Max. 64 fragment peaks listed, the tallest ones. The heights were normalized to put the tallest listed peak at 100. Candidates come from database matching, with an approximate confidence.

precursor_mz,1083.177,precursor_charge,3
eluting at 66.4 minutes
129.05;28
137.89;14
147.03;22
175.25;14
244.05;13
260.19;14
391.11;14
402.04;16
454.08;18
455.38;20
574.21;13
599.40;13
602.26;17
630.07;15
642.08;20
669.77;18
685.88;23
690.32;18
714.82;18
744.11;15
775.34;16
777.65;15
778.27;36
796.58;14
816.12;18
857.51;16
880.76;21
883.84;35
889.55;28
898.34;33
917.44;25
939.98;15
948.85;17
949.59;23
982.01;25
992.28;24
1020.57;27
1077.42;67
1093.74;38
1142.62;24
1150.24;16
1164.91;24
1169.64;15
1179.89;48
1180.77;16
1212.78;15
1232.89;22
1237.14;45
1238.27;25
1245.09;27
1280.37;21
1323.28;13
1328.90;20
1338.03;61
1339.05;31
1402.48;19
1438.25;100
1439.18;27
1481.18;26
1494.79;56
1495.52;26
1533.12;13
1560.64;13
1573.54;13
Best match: (-17.03)-QEEEARRATAASAAEAGITSTTGDDSDEALLK - high, 90%
PTMs: cyclisation to pyroglutamate on the N-terminus | Matched intensity: 45% | Cleavages seen: 13 of 31 | Precursor neutral mass: 3246.509 Da
Peak annotations: y1-H2O = 129.05, y1 = 147.03, y2 = 260.19, y7 = 775.34, b15++ = 778.27, b18-H2O++ = 889.55, b18++ = 898.34, y28+++ = 917.44, b19-H2O++ = 939.98, b19++ = 948.85, b20++ = 992.28, p-H2O+++ = 1077.42, b22++ = 1093.74, b24++ = 1179.89, b25++ = 1237.14, b27++ = 1338.03, b28++ = 1402.48, b29++ = 1438.25, b30++ = 1494.79

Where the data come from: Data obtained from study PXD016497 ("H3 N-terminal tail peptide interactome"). The biological source of the sample is Xenopus laevis. The sample: material: egg extract; extract: biotinylated H3.3 N-terminal tail peptide pull-down, streptavidin beads. Digestion protease: trypsin. Mass spectrometer: Orbitrap Fusion. Fragmentation method: HCD. Fragment masses are of low resolution, good to about 0.5 m/z.